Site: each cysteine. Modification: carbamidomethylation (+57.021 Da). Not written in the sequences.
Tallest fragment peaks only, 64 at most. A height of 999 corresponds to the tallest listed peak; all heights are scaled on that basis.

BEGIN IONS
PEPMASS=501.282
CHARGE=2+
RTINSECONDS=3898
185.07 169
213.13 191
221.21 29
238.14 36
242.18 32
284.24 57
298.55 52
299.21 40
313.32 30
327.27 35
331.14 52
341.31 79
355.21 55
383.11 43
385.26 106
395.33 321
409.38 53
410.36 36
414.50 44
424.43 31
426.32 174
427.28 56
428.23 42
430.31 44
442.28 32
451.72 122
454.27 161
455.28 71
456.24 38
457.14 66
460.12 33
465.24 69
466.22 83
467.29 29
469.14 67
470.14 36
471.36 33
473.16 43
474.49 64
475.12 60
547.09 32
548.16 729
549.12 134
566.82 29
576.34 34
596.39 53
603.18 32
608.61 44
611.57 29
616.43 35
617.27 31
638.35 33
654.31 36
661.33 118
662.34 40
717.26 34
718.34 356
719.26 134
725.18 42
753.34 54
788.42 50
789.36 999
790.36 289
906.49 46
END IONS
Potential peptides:
#1 VLAGLYM[+15.9949]GR[+6.0201] | almost certain
Mods: oxidation on M7 and a heavy SILAC label on R9 | Elemental formula: C38[13C]6H74N12O12S | Theoretical neutral mass: 1000.5471 Da | Intensity explained: 68% | Backbone bonds with an ion: 7 of 8 | Species: Homo sapiens | Precursor neutral mass: 1000.549 Da
Annotation: 789.36 (y7), 548.16 (y4), 718.34 (y6), 395.33 (y7++), 790.36 (y7 isotope), 213.13 (b2), 426.32 (a5), 185.07 (a2), 454.27 (b5), 719.26 (y6 isotope), 549.12 (y4 isotope), 451.72 (y8++), 661.33 (y5), 385.26 (y3), 341.31 (b4), 284.24 (b3), 662.34 (y5 isotope), 238.14 (y2)

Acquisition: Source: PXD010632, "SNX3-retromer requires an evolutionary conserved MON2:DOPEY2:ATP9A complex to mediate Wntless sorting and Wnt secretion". organism=Homo sapiens. Recorded for this sample: strain: RPE-1; material: cell lysate; extract: GFP nanotrap immunoprecipitation; silac channels: GFP (light), GFP-SNX3 (medium), GFP-SNX12 (heavy). Digestion was done with trypsin. For these measurements the instrument was LTQ Orbitrap Velos and fragmentation was done by CID. Expect fragment mass errors of up to 0.5 m/z.